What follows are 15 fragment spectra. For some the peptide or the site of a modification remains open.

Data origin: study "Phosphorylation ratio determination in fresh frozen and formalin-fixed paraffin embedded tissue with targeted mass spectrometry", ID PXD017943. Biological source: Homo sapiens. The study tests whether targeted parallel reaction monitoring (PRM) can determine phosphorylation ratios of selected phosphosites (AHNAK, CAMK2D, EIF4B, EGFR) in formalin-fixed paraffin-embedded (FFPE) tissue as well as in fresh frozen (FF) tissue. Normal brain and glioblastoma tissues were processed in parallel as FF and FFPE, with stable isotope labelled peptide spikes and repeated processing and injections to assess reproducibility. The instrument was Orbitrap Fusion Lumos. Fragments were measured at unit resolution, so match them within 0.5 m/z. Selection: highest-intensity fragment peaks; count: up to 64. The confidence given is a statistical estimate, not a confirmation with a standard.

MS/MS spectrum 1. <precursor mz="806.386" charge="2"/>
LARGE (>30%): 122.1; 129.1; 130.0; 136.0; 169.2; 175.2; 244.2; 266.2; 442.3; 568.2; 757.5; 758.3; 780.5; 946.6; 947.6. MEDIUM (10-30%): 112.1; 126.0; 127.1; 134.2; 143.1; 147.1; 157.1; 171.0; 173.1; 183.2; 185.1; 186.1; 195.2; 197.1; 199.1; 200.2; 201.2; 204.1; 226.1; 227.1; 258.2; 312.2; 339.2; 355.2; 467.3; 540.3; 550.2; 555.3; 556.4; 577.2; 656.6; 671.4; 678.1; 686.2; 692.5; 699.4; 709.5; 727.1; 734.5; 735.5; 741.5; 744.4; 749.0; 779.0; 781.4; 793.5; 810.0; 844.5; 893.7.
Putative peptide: GSHGQTPS[Phospho]PGALPLGR - 0.95
Mods: phosphorylation on S8 | Molecular formula: C65H107N22O24P | Calculated mass: 1610.7566 Da | Cleavages seen: 7 of 15 | Source protein: Synapsin-1 (SYN1, P17600) | Taxon: Homo sapiens
Marked peaks:
946.6	y10-H3PO4+
780.5	y8+
175.2	y1+
757.5	p-H3PO4++
442.3	y4+
568.2	b6+
157.1	y1-H2O+
540.3	a6+
339.2	b4+
555.3	y5+
781.4	y8+ isotope
467.3	b5+
550.2	b6-H2O+

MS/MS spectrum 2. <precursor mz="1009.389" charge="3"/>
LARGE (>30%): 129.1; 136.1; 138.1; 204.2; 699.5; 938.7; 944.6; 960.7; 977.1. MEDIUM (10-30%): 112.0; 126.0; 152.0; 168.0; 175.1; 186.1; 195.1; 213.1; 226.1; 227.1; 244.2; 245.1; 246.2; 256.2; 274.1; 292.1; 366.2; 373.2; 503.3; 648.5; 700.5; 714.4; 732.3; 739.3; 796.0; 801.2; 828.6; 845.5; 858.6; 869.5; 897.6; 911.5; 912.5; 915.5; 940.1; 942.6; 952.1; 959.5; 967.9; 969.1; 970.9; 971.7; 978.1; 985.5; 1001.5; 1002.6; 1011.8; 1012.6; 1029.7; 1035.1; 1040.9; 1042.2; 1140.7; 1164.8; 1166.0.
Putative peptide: unknown

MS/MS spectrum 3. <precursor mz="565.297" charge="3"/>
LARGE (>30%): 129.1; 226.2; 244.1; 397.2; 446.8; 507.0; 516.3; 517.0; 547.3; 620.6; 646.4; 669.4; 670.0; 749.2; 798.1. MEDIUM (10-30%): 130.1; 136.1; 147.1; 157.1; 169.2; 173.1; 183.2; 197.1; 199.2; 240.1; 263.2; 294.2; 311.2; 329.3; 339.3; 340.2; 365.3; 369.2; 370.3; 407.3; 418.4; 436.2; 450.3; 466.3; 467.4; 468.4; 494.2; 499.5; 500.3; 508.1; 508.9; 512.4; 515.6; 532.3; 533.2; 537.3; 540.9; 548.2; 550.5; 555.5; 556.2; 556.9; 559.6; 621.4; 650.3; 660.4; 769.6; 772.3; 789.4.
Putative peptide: VGSLPLEKGS[Phospho]PVTTTK - 0.95
Mods: phosphorylation on S10 | Molecular formula: C71H125N18O27P | Calculated mass: 1692.8699 Da | Cleavages seen: 7 of 15 | Source protein: G protein-regulated inducer of neurite outgrowth 1 (GPRIN1, Q7Z2K8) | Taxon: Homo sapiens
Marked peaks:
669.4	y12++
620.6	y12-H3PO4++ or y11++
798.1	y15++
244.1	b3+
129.1	a2+ or y1-H2O+
446.8	y12+++
749.2	y15-H3PO4++
646.4	y6+
157.1	b2+
559.6	p-H2O+++
147.1	y1+
339.3	b4-H2O+
450.3	y4+
769.6	y14++

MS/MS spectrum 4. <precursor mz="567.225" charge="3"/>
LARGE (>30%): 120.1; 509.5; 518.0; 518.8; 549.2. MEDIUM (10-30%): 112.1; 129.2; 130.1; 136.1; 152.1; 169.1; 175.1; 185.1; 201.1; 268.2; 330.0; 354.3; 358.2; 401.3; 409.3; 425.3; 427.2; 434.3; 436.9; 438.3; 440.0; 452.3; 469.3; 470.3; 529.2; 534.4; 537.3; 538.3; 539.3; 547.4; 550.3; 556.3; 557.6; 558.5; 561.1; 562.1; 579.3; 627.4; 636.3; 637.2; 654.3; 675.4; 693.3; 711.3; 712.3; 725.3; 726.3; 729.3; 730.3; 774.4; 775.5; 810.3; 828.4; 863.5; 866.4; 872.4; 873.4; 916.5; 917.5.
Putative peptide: unassigned

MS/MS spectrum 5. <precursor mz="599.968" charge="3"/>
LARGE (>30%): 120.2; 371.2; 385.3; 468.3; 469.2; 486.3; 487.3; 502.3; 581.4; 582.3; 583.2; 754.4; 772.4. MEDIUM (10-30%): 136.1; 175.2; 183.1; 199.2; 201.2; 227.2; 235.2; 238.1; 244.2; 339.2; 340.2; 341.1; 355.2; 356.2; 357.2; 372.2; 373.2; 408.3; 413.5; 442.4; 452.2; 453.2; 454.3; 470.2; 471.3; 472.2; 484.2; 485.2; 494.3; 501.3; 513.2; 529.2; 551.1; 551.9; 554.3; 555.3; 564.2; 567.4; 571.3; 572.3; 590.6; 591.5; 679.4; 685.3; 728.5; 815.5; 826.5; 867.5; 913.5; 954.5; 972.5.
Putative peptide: DFIHTASISFLT[Phospho]PLR - 0.99
Mods: phosphorylation on T12 | Molecular formula: C80H125N20O25P | Calculated mass: 1796.8862 Da | Cleavages seen: 8 of 14 | Source protein: Endophilin-B2 (SH3GLB2, Q9NR46) | Taxon: Homo sapiens
Marked peaks:
581.4	y5-H3PO4+
120.2	immonium F
468.3	y4-H3PO4+
385.3	y3+
772.4	b7+
728.5	y6-H3PO4+
513.2	b4+
679.4	y5+
408.3	y7-H3PO4++
340.2	y5++
913.5	y7+
685.3	b6+
826.5	y6+
175.2	y1+
567.4	p-H3PO4+++
972.5	b9+

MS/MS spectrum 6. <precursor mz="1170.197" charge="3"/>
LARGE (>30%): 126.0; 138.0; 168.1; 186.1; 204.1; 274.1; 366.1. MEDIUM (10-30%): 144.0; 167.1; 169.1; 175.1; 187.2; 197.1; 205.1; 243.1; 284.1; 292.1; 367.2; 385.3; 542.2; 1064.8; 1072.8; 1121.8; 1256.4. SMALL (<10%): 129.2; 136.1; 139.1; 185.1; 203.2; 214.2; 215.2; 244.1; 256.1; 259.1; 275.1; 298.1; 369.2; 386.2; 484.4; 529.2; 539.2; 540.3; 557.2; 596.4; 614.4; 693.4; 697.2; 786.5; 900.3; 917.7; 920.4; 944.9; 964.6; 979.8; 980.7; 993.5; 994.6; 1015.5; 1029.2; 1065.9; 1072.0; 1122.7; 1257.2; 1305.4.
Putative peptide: no reliable match

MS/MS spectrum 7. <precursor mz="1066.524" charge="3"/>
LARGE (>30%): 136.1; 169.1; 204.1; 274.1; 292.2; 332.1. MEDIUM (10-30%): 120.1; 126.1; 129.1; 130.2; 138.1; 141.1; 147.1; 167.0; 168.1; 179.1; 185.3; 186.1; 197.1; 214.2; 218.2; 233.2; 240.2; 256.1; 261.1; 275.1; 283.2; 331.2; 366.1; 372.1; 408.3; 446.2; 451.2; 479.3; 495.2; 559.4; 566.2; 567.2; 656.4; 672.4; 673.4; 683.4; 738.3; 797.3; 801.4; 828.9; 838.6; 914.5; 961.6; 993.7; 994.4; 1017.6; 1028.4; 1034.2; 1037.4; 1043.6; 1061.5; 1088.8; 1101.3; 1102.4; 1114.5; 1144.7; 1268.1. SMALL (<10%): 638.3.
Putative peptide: APYFSGSSTFS[Phospho]PTILSSDKETIEIIDLAK - 0.50; else APYFSGSSTFSPTILS[Phospho]SDKETIEIIDLAK - 0.20; else APYFSGSSTFSPTILSS[Phospho]DKETIEIIDLAK - 0.15; else APYFSGSST[Phospho]FSPTILSSDKETIEIIDLAK - 0.05
Source protein: Kinesin-like protein KIF21A (KIF21A, Q7Z4S6) | Taxon: Homo sapiens
Marked peaks, assuming the first:
332.1	b3+
136.1	immonium Y
169.1	b2+
141.1	a2+
1034.2	p-H3PO4+++
559.4	y5+
801.4	y7+
129.1	y1-H2O+
451.2	a4+
914.5	y8+
147.1	y1+
331.2	y3+
120.1	immonium F
446.2	y4+
218.2	y2+
993.7	y18++
672.4	y6+
1144.7	y10+
479.3	b4+
1114.5	b11-H3PO4+
566.2	b5+
797.3	b8+

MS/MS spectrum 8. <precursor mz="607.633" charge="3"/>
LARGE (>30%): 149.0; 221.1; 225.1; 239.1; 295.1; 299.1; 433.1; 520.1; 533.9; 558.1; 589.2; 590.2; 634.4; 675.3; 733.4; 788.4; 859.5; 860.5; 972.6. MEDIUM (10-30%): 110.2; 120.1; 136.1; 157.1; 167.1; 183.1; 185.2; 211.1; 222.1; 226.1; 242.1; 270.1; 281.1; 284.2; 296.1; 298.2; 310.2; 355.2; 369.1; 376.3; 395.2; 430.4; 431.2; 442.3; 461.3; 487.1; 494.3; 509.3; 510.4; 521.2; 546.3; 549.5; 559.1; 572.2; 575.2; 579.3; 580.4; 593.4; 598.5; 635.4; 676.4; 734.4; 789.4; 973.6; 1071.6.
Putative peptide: SS[Phospho]LDGPIVLAIEDFHK - 0.50; else S[Phospho]SLDGPIVLAIEDFHK - 0.45
Source protein: Cytoplasmic FMR1-interacting protein 2 (CYFIP2, Q96F07) | Taxon: Homo sapiens
Marked peaks, assuming the first:
859.5	y7+
972.6	y8+
788.4	y6+
675.3	y5+
860.5	y7+ isotope
433.1	b9-H3PO4++
589.2	b12-H3PO4++
487.1	y8++
157.1	b2-H3PO4+
789.4	y6+ isotope
973.6	y8+ isotope
284.2	y2+
575.2	p-H3PO4+++
546.3	y4+
120.1	immonium F
442.3	b5-H3PO4+
110.2	immonium H
431.2	y3+
676.4	y5+ isotope
430.4	y7++
376.3	b8-H3PO4++
1071.6	y9+

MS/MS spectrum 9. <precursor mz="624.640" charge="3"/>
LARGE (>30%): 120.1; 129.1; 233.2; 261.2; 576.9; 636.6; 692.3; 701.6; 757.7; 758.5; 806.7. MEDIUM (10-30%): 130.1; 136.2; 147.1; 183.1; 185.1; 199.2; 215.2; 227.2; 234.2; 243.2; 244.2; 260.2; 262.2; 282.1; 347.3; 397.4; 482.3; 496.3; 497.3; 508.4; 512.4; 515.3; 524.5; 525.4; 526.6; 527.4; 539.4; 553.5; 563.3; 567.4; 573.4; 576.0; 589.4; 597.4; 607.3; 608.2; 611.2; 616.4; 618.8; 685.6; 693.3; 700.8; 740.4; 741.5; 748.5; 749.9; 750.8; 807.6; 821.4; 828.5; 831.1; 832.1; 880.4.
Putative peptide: LFLEGEKESVS[Phospho]PESLK - 0.95
Mods: phosphorylation on S11 | Molecular formula: C80H131N18O31P | Calculated mass: 1870.8965 Da | Cleavages seen: 8 of 15 | Source protein: Synaptotagmin-4 (SYT4, Q9H2B2) | Taxon: Homo sapiens
Marked peaks:
233.2	a2+
757.7	y14-H3PO4++ or b14-H3PO4++
120.1	immonium F
261.2	b2+
806.7	y14++ or b14++
636.6	y12-H3PO4++
129.1	y1-H2O+
573.4	y5+
831.1	y15-H3PO4++
685.6	y12++
749.9	y13++
740.4	y6+
147.1	y1+
243.2	b2-H2O+ or y2-NH3+
260.2	y2+
821.4	y7-H2O+
347.3	y3+
618.8	p-H2O+++

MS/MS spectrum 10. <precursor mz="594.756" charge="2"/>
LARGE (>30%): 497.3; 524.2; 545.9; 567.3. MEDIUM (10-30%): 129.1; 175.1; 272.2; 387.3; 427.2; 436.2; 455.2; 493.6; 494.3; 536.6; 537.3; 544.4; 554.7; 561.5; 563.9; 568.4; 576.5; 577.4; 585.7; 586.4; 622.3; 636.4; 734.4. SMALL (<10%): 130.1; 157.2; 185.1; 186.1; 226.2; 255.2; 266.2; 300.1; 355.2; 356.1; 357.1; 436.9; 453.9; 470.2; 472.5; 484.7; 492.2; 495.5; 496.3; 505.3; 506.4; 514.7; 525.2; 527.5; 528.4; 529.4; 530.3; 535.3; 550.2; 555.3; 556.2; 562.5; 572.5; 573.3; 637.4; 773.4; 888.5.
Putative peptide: EGIS[Phospho]GLPLS[Phospho]R - 0.55
Marked peaks:
545.9	p-H3PO4++
567.3	y5-H3PO4+
524.2	b5+
585.7	p-H2O++
568.4	y5-H3PO4+ isotope
636.4	b7-H3PO4+
734.4	b7+
272.2	a3+
175.1	y1+
455.2	y3+
525.2	b5+ isotope
530.3	y9++
157.2	y1-H2O+
300.1	b3+

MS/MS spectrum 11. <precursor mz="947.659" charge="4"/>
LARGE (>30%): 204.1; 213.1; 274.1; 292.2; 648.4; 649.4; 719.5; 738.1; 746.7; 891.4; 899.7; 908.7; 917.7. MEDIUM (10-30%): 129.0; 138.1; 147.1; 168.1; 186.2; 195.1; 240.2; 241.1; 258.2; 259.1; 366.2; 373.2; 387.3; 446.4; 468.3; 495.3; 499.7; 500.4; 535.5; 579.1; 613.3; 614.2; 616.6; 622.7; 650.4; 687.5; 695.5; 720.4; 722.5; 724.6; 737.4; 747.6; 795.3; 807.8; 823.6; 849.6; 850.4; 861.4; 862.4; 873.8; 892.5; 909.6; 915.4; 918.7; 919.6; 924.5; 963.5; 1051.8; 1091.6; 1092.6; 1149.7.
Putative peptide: unassigned

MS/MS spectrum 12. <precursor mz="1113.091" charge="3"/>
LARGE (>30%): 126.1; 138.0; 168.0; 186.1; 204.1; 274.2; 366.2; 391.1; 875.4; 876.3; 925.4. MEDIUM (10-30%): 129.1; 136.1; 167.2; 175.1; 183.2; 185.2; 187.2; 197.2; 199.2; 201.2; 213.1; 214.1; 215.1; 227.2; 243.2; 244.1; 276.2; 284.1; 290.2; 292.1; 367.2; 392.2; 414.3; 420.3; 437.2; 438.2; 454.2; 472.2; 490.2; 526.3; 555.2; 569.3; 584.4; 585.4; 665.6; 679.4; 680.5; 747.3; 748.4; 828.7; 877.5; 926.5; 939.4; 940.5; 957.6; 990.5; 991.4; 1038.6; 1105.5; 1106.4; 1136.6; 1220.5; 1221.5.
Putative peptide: DC[Carbamidomethyl]NTHDS[Phospho]LLEVC[Carbamidomethyl]DDYSLDDNEYFFDR - 0.50; else DC[Carbamidomethyl]NT[Phospho]HDSLLEVC[Carbamidomethyl]DDYSLDDNEYFFDR - 0.45
Source protein: Potassium voltage-gated channel subfamily B member 1 (KCNB1, Q14721) | Taxon: Homo sapiens
Marked peaks, assuming the first:
925.4	b8-H3PO4+
584.4	y4+ or b10-H3PO4++
747.3	y5+
175.1	y1+
437.2	y3+
1220.5	y9+
990.5	y7+
926.5	b8-H3PO4+ isotope
136.1	immonium Y
276.2	b2+
1105.5	y8+
991.4	y7+ isotope
1106.4	y8+ isotope
290.2	y2+
828.7	b14-H3PO4++

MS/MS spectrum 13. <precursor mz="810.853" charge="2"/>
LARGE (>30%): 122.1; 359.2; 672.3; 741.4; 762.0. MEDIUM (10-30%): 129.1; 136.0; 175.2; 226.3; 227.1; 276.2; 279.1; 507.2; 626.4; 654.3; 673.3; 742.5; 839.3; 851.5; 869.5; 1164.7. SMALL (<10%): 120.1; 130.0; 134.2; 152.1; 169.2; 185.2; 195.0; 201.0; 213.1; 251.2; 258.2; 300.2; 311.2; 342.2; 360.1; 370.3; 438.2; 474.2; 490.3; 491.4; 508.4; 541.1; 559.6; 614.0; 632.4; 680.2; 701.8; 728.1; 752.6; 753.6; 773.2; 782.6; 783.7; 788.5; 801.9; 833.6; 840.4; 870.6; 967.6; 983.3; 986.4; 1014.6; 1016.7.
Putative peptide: YDLDFKS[Phospho]PTDPSR - 0.98
Mods: phosphorylation on S7 | Molecular formula: C68H102N17O27P | Calculated mass: 1619.6869 Da | Cleavages seen: 8 of 12 | Source protein: Gamma-enolase (ENO2, P09104) | Taxon: Homo sapiens
Marked peaks:
359.2	y3+
672.3	y6+
762.0	p-H3PO4++
741.4	y7-H3PO4+
507.2	b4+
279.1	b2+
851.5	b7-H3PO4+
673.3	y6+ isotope
175.2	y1+
742.5	y7-H3PO4+ isotope
869.5	y8-H3PO4+
654.3	b5+
839.3	y7+
360.1	y3+ isotope
1016.7	y9-H3PO4+
508.4	b4+ isotope
342.2	y3-NH3+
251.2	a2+
474.2	y4+
120.1	immonium F
870.6	y8-H3PO4+ isotope
801.9	p-H2O++

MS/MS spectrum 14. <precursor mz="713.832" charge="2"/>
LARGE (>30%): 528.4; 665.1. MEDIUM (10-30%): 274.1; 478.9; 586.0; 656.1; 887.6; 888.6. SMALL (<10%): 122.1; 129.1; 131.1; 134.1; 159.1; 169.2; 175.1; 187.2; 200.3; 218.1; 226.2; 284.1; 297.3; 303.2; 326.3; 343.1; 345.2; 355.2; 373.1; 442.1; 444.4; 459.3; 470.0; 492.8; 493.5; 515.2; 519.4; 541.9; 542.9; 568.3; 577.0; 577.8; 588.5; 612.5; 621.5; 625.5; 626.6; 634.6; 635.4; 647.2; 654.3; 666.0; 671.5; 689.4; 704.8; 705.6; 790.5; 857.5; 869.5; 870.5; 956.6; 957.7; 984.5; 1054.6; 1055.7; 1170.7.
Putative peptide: SADVS[Phospho]PTTEGVKR - 0.99
Mods: phosphorylation on S5 | Molecular formula: C55H96N17O25P | Calculated mass: 1425.6501 Da | Cleavages seen: 10 of 12 | Source protein: Tripartite motif-containing protein 2 (TRIM2, Q9C040) | Taxon: Homo sapiens
Marked peaks:
665.1	p-H3PO4++
528.4	y10-H3PO4++
887.6	y8+
478.9	y9-H3PO4++
586.0	y11-H3PO4++
274.1	b3+
888.6	y8+ isotope
175.1	y1+
956.6	y9-H3PO4+
459.3	y4+
790.5	y7+
1055.7	y10-H3PO4+
444.4	y8++
689.4	y6+
159.1	b2+
588.5	y5+
131.1	a2+
442.1	b5-H3PO4+
1054.6	y9+
957.7	y9-H3PO4+ isotope
1170.7	y11-H3PO4+
704.8	p-H2O++
303.2	y2+
373.1	b4+
869.5	y8-H2O+
671.5	y6-H2O+
355.2	b4-H2O+

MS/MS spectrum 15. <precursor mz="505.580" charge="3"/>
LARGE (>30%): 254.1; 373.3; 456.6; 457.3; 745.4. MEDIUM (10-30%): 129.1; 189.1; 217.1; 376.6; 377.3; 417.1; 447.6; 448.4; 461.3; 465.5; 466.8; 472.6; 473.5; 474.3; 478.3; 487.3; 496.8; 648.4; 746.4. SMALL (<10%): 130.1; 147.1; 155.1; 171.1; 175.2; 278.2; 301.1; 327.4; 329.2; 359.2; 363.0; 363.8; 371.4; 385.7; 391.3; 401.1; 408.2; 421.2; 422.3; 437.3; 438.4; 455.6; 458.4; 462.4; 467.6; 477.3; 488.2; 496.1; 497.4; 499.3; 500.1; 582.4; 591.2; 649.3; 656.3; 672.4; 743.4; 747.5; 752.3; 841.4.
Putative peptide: YDLT[Phospho]ATNAIVTPR - 0.65; else YDLTAT[Phospho]NAIVTPR - 0.25
Marked peaks, assuming the first:
456.6	b8-H2O++
373.3	y3+
745.4	b6+
254.1	y2-H2O+
746.4	b6+ isotope
417.1	b8-H3PO4++
656.3	y6+
385.7	y7++
175.2	y1+
421.2	b7-H2O++
841.4	b7-H2O+